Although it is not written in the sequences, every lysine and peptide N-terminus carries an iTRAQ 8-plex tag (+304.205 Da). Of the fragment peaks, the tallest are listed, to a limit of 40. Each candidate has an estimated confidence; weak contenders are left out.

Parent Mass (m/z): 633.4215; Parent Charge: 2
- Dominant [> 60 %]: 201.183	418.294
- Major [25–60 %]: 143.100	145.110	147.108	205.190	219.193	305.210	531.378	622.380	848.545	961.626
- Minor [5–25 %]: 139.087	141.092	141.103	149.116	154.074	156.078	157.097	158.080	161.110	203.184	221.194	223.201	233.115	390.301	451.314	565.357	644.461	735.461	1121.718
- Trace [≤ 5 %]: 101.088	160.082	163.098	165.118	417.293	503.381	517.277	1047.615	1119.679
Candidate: ILLGGGK (firm)
Modified residues: only the fixed ones | Share of listed intensity explained: 37% | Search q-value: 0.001 | Protein match: T-complex protein 1 subunit beta (A0A3Q1GBR4) | Organism: Acanthochromis polyacanthus
Peak assignments: [(305.210, "intact tag"), (390.301, "a1"), (418.294, "b1"), (451.314, "y1"), (503.381, "a2"), (531.378, "b2"), (565.357, "y3"), (622.380, "y4"), (644.461, "b3"), (735.461, "y5"), (848.545, "y6")]

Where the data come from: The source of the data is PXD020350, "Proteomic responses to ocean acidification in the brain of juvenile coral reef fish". Biological source: Acanthochromis polyacanthus. The sample: material: whole brain; time: juvenile, 5 weeks old; extract: protein, tryptic peptides, SCX fractionated; mixed channels: control and elevated CO2 (short-term, long-term, inter-generational) for sensitive and tolerant parental phenotypes. Proteolysis: trypsin. Spectra from Q Exactive HF.